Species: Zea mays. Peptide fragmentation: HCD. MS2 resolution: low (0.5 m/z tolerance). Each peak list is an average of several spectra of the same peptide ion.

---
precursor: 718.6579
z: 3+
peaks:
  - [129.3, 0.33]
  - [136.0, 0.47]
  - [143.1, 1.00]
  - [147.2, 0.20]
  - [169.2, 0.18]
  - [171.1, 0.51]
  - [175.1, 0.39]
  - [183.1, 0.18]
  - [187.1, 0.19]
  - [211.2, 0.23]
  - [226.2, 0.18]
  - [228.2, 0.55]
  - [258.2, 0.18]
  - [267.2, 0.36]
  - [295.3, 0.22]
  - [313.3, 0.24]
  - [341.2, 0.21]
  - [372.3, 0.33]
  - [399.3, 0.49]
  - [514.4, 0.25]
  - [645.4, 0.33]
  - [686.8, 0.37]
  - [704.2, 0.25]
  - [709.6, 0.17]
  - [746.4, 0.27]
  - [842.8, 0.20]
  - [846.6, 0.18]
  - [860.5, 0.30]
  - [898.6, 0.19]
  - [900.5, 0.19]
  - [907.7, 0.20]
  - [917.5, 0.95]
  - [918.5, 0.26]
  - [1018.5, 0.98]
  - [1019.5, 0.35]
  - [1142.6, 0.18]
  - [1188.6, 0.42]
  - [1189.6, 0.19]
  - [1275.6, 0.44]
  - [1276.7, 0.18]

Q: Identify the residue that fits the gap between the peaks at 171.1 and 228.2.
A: Between the peaks lies a gap of 57.1, matching glycine (G), for which the residue mass is 57.0.

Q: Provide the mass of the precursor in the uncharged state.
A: Evaluating 3 × (m/z − 1.00728) gives 2152.952 Da.

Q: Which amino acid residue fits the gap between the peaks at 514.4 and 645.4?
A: The gap equals 131.0 and corresponds to methionine (M), which has a residue mass of 131.0.

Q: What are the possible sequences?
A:
- GLGLEYDMSGLTGNTMDSHR, 99%

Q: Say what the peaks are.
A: {"136.0": "Y immonium", "143.1": "a2+", "171.1": "b2+", "175.1": "y1+", "211.2": "b3-NH3+", "228.2": "b3+", "295.3": "y2-NH3+", "313.3": "a4+", "341.2": "b4+", "399.3": "y3+", "514.4": "y4+", "645.4": "y5+", "704.2": "y13++", "746.4": "y6+", "842.8": "y15++", "860.5": "y7+", "898.6": "y16-H2O++", "900.5": "y8-NH3+", "907.7": "y16++", "917.5": "y8+", "918.5": "y8+ isotope", "1018.5": "y9+", "1019.5": "y9+ isotope", "1188.6": "y11+", "1189.6": "y11+ isotope", "1275.6": "y12+"}

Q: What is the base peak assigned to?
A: m/z 143.1 is due to a2+, that is, the first 2 residues (GL), charge 1+, minus CO.

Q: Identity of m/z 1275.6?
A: The peak at m/z 1275.6 is the ion y12+, which here means the last 12 residues (SGLTGNTMDSHR), charge 1+.